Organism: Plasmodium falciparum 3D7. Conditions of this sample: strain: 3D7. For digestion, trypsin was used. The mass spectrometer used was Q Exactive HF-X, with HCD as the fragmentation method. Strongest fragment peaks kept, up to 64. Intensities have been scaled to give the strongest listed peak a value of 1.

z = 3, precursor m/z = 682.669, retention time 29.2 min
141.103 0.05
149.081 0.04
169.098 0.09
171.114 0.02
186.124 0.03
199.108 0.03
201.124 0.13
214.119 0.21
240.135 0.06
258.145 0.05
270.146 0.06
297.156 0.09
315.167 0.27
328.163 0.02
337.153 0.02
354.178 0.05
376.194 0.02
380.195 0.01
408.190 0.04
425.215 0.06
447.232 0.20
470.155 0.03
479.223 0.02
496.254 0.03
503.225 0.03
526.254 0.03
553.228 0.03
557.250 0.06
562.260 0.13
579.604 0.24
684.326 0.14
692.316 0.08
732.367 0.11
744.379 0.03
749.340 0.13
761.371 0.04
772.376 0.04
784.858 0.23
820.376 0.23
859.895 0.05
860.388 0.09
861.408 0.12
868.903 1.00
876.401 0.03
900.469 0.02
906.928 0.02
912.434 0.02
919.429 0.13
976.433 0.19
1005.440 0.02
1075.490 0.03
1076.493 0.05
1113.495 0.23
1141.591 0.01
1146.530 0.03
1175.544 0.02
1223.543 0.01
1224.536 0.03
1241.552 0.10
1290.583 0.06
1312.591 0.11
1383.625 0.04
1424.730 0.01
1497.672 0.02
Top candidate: EARPGGGFKAYEEKYESK
Chance of being right: 0.90
Modified residues: none
Elemental formula: C91H136N24O30
Explained intensity: 4%
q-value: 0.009
Interpreted peaks:
526.254	y4
744.379	a8
772.376	b8
900.469	b9
906.928	b16^2
912.434	y7
1075.490	y8
1146.530	y9